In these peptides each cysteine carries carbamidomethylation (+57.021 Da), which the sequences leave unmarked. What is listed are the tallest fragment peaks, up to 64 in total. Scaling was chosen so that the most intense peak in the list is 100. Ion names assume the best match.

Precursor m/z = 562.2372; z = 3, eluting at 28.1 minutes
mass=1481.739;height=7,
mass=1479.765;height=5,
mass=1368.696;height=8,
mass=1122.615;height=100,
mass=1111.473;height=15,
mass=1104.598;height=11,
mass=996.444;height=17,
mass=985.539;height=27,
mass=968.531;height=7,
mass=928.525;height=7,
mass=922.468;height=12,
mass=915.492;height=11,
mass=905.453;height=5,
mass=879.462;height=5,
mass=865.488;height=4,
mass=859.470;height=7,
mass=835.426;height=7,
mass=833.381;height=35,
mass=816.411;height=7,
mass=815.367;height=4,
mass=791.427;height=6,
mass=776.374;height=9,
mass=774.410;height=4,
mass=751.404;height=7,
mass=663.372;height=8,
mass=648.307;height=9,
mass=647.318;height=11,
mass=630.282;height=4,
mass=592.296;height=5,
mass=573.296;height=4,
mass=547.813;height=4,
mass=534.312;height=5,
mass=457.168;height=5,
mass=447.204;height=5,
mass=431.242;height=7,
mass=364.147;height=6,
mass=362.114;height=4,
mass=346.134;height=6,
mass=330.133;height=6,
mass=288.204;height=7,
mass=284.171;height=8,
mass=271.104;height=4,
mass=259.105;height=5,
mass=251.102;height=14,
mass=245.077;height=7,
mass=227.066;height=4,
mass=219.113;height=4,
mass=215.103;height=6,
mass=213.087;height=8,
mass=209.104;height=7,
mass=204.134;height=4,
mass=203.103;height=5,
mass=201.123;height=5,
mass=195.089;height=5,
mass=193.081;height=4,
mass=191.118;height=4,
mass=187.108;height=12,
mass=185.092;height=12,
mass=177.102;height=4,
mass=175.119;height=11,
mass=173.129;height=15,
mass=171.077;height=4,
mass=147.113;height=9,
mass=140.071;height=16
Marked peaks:
147.113 y1
284.171 y2
431.242 y3
647.318 y5
833.381 y7
996.444 y8
1111.473 y9
815.367 y7-H2O
213.087 b2-H2O
203.103 a2
Interpretation: ETEDVDYGETDFHK
Conf.: 99%
Modifications: none
Share of listed intensity explained: 20%
Bond coverage: 7 of 13
Protein: Transmembrane protein 40 (TMEM40, Q8WWA1)
Residues: 19-32
Taxon: Homo sapiens

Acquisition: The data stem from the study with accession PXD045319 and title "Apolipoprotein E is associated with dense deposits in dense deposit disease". The sample was sourced from Homo sapiens. Sample details: material: laser-microdissected glomeruli (FFPE kidney biopsy); clinical group: dense deposit disease. The enzyme used for digestion was trypsin.